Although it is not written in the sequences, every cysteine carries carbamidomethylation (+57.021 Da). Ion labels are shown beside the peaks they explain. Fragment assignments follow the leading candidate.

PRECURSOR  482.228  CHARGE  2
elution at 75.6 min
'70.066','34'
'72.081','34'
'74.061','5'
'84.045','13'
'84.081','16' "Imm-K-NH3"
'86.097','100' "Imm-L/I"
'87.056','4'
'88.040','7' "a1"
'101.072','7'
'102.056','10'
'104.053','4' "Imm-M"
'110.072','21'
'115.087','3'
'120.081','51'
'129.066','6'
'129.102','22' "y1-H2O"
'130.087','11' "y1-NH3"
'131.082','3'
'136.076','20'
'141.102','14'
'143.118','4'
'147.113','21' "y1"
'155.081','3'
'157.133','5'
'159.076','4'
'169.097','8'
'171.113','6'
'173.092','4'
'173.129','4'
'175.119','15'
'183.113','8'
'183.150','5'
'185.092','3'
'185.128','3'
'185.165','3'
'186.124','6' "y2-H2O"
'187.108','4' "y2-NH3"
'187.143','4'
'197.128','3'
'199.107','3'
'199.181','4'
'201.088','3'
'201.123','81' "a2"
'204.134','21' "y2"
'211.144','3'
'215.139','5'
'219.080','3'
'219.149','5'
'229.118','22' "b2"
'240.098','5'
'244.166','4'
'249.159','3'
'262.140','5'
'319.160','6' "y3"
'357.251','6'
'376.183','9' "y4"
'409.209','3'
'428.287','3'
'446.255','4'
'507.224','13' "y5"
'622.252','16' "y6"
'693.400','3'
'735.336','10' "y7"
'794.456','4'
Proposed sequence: DLIDMGDGK, 0.99
Calculated mass: 962.4379 Da | Bonds covered: 7 of 8 | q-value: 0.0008 | Observed mass: 962.441 Da | Order taken from the database: D1-L2

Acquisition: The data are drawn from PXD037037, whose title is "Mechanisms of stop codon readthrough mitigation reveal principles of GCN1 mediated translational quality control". The study covers Caenorhabditis elegans and Homo sapiens. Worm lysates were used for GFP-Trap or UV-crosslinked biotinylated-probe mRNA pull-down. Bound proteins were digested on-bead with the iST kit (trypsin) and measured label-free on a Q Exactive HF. Proteolysis: trypsin. Fragmentation: HCD; instrument: Q Exactive HF.